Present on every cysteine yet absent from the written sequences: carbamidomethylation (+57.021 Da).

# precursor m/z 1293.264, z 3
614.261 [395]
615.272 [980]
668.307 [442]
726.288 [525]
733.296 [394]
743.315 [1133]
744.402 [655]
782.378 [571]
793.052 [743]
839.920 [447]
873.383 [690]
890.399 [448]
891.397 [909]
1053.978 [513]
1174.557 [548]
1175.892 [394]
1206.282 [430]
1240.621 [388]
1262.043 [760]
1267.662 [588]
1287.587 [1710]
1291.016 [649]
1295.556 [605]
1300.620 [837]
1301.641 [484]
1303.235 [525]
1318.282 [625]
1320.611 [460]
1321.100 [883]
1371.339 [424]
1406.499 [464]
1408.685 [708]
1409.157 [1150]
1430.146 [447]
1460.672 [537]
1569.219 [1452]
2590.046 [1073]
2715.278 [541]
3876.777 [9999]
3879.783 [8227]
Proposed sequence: EVEDAAQFATTDPEPAVEDIAN(+0.98)YLYHQDPPFEVR (fairly high)
Modifications: deamidation on N22; Theoretical neutral mass: 3876.7643 Da; Explained intensity: 18%; Bonds covered: 9 of 33; Protein match: Pyruvate dehydrogenase E1 component subunit alpha, testis-specific form, mitochondrial (Pdha2, P35487); Species: Mus musculus; Order not shown by the fragments: E1-A6, A9-T11, P13-V17, E18-N22, Y23-L24, Y25-D28, P29-R34
What each peak is:
y10 1287.59
b7 743.32
b6 615.27
y22++ 1300.62
y6 744.40
y12++ 782.38
y23 2715.28
b7-NH3 726.29
y17++ 1053.98
b8 890.40

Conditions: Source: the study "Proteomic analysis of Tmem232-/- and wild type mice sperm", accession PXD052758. Source organism: Mus musculus. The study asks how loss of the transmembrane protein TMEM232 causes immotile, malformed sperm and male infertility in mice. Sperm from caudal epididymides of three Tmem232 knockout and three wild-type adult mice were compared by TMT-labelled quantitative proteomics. Sample conditions: material: sperm from caudal epididymis; time: 8 weeks old; multiplexed genotypes: Tmem232 knockout and wild type. Proteins were subjected to digestion with trypsin. Data were collected on timsTOF Pro. Fragments with a clear isotope pattern were recalculated as singly charged ions.